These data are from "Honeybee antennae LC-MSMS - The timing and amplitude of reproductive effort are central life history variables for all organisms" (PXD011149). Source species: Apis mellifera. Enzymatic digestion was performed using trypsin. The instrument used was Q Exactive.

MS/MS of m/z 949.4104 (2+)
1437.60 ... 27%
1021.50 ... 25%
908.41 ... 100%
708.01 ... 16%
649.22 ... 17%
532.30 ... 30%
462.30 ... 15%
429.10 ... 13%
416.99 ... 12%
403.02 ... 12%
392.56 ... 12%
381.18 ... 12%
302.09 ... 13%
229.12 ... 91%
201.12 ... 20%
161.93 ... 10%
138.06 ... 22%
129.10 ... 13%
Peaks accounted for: [(532.30, "y5"), (908.41, "y8 +SC[+57.0215]E"), (1021.50, "y9 +I"), (1437.60, "y13"), (229.12, "b2 +VE"), (129.10, "y1-H2O"), (201.12, "a2")]
Candidate: VEMTDDGEISC[+57.0215]ESGQLK, probability 90%
Explained intensity: 66% | Bond coverage: 5 of 16 | Protein match: non-specific serine/threonine protein kinase (LOC409821, A0A7M7KXL5) | Residues: 2608-2624 | Taxon: Apis mellifera | Observed mass: 1896.806 Da